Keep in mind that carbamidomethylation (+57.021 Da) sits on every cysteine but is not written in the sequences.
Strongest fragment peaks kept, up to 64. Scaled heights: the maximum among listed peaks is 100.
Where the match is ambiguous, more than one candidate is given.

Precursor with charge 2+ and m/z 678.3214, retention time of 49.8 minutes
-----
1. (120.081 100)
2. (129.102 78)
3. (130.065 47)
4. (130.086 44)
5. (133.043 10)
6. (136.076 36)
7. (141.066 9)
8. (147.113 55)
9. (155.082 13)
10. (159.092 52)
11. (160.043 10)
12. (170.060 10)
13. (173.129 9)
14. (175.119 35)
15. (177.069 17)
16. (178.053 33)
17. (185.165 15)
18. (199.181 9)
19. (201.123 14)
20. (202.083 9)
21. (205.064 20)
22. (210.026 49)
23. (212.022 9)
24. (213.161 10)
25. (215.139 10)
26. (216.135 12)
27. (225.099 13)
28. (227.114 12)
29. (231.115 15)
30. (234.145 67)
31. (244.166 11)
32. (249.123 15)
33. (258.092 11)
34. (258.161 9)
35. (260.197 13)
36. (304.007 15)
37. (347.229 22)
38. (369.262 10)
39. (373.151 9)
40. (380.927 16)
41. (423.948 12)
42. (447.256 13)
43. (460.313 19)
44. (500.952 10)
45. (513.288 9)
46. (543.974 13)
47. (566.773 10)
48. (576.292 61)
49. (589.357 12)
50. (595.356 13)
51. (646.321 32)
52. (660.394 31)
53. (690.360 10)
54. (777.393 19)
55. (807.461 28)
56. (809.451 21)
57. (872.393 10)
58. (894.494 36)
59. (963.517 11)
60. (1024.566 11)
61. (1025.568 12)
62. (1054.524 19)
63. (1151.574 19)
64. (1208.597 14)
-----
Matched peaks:
imm. F	120.081
y1-H2O	129.102
y1-NH3	130.086
imm. C(cam)	133.043
b2-CH4SO	141.066
y1	147.113
internal-GP	155.082
internal-IS-CO	173.129
a2	177.069
internal-IS	201.123
b2	205.064
y2-H2O	216.135
y2	234.145
internal-PC	258.092
y3	347.229
y4	460.313
y10++	576.292
y5	589.357
precursor-CH4SO++	646.321
y6	660.394
y7	807.461
y8	894.494
y9	1054.524
y10	1151.574
y11	1208.597
Best candidate: M(ox)GPCSFAELISK
ID confidence: 0.99
PTMs: oxidation on M1
Monoisotopic mass: 1354.6261 Da
Precursor mass error: +1.6 ppm
Share of listed intensity explained: 54%
Bond coverage: 11 of 11
Protein: NACHT, LRR and PYD domains-containing protein 7 (NLRP7, Q8WX94)
Residues: 218-229
Taxon: Homo sapiens
Neutral mass: 1354.628 Da
Order taken from the database: none

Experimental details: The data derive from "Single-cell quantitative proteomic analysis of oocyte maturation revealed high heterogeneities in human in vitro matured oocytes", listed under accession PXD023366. Material from Homo sapiens was analysed. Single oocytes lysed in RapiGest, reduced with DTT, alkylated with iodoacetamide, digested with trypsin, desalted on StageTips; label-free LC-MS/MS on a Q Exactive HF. Conditions of this sample: material: oocyte (single cell); time: germinal vesicle stage; treatment: none (immature). Proteolysis was carried out with trypsin. Fragment spectra were generated by HCD and measured on Q Exactive HF.